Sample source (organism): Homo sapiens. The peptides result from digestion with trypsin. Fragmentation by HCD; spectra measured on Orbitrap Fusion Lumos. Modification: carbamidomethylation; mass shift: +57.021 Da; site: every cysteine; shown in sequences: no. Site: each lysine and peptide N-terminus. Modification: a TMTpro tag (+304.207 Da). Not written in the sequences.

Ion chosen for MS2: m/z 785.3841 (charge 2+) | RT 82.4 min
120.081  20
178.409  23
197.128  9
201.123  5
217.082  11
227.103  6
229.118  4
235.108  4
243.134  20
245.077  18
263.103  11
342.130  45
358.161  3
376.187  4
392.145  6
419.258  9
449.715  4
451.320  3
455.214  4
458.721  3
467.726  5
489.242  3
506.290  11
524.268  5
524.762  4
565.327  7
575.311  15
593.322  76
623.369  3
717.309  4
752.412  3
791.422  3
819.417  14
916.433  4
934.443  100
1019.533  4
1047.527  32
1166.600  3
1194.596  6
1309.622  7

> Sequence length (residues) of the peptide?
11 residues long.

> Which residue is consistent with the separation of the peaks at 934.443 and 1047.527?
gap=113.084; residue=leucine or isoleucine (L/I); residue mass=113.084

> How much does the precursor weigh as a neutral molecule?
In daltons, 1568.754, from (m/z − 1.00728) × 2.

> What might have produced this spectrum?
- NSSPEDLFDEI (confidence 99%)

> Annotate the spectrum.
[(419.258, "b1+"), (506.290, "b2+"), (593.322, "b3+"), (819.417, "b5+"), (934.443, "b6+"), (1047.527, "b7+"), (1194.596, "b8+"), (1309.622, "b9+"), (243.134, "y2-H2O+"), (358.161, "y3-H2O+"), (575.311, "b3-H2O+"), (916.433, "b6-H2O+"), (565.327, "a3+"), (791.422, "a5+"), (1019.533, "a7+"), (1166.600, "a8+"), (201.123, "internal-DL-CO"), (217.082, "internal-ED-CO"), (227.103, "internal-PE"), (229.118, "internal-DL"), (235.108, "internal-FD-CO"), (245.077, "internal-ED"), (263.103, "internal-FD"), (342.130, "internal-PED"), (376.187, "internal-DLF"), (392.145, "internal-FDE"), (455.214, "internal-PEDL"), (717.309, "internal-PEDLFD"), (120.081, "Imm-F")]

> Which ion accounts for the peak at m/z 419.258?
Peak m/z 419.258 -> b1+: the first residue (N), charge 1+.

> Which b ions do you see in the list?
b1, b2, b3, b5, b6, b7, b8 and b9.